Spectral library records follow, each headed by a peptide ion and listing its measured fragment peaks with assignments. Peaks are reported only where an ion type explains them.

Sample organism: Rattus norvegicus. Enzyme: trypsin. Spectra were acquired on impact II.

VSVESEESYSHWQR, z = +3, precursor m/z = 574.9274
187.111 [0.22] = b2+ | 286.179 [0.17] = b3+ | 303.181 [0.18] = y2+ | 489.252 [0.24] = y3+ | 537.737 [0.25] = y8-H2O++ | 626.316 [0.44] = y4+ |
713.348 [0.39] = y5+ | 963.448 [0.55] = y7+ | 1092.482 [0.19] = y8+ | 1308.564 [0.98] = y10+ | 1437.606 [1.00] = y11+ | 1536.668 [0.90] = y12+ |
1623.689 [0.57] = y13+
ID confidence: 99%

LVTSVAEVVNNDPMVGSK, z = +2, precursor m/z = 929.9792
213.160 [0.56] = b2+ | 291.163 [0.19] = y3+ | 300.155 [0.06] = internal VAE | 314.206 [0.21] = b3+ | 328.166 [0.09] = internal PMV | 344.124 [0.09] = internal DPM |
359.191 [0.14] = internal TSVA | 383.228 [0.51] = b4-H2O+ | 390.233 [0.13] = y4+ | 401.235 [0.07] = b4+ | 443.198 [0.08] = internal DPMV | 521.274 [0.13] = y5+ |
571.349 [0.05] = b6+ | 600.306 [0.10] = y6-H2O+ | 618.327 [1.00] = y6+ | 682.373 [0.13] = b7-H2O+ | 700.392 [0.12] = b7+ | 733.347 [0.10] = y7+ |
799.445 [0.06] = b8+ | 847.391 [0.15] = y8+ | 961.440 [0.42] = y9+ | 1060.506 [0.47] = y10+ | 1159.573 [0.11] = y11+ | 1270.623 [0.06] = y12-H2O+ |
1288.603 [0.11] = y12+ | 1289.617 [0.15] = y12+ 13C | 1359.663 [0.12] = y13+
ID confidence: 99%

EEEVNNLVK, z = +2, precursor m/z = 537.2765
231.098 [0.38] = a2+ | 241.083 [0.45] = b2-H2O+ | 246.182 [0.28] = y2+ | 259.093 [0.31] = b2+ | 328.163 [0.16] = internal VNN | 342.176 [0.36] = internal NNL |
343.158 [0.13] = internal EVN | 359.264 [0.18] = y3+ | 370.126 [0.30] = b3-H2O+ | 388.131 [0.06] = b3+ | 441.241 [0.13] = internal VNNL | 456.288 [0.07] = y4-NH3+ |
457.200 [0.09] = internal EVNN | 473.305 [0.25] = y4+ | 570.319 [0.15] = y5-NH3+ | 583.240 [0.07] = b5-H2O+ | 587.350 [1.00] = y5+ | 669.397 [0.11] = y6-NH3+ |
686.410 [0.62] = y6+ | 797.453 [0.15] = y7-H2O+ | 810.356 [0.06] = b7-H2O+ | 815.461 [0.49] = y7+ | 828.379 [0.06] = b7+ | 944.506 [0.11] = y8+
ID confidence: 99%